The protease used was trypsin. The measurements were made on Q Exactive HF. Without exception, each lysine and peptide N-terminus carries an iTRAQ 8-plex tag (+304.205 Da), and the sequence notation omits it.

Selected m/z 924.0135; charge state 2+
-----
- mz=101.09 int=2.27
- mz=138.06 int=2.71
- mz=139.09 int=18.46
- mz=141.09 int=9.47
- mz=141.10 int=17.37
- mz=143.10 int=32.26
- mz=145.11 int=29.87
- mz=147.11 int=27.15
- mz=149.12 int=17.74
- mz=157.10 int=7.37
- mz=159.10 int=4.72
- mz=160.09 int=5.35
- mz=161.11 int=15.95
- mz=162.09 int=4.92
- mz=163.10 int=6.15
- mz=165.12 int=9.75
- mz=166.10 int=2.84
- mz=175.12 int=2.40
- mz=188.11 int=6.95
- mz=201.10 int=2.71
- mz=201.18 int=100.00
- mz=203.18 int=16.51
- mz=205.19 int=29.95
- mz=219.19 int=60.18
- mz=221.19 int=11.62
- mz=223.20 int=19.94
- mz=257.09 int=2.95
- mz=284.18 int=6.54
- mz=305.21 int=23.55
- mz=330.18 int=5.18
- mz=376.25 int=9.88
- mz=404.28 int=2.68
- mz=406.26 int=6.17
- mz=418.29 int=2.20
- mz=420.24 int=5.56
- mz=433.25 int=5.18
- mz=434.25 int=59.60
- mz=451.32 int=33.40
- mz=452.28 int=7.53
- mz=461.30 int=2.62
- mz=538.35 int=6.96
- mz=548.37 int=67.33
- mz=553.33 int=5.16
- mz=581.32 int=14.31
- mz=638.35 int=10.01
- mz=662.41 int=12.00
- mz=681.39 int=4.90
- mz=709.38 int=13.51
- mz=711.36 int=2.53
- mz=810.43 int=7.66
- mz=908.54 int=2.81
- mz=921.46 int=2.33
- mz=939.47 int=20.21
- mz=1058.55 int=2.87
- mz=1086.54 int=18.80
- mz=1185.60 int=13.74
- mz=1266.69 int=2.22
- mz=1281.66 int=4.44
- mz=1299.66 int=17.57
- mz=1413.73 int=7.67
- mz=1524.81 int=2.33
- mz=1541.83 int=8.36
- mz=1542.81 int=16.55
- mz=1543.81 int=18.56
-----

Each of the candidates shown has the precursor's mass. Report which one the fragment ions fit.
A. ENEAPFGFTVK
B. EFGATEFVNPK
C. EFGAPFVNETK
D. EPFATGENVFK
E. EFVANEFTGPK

Option B.

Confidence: almost certain
Peaks accounted for:
305.21  cleaved tag
406.26  a1
434.25  b1
451.32  y1
548.37  y2
553.33  a2
581.32  b2
638.35  b3
662.41  y3
681.39  a4
709.38  b4
810.43  b5
908.54  y5
921.46  b6-H2O
939.47  b6
1058.55  a7
1086.54  b7
1185.60  b8
1266.69  y9
1299.66  b9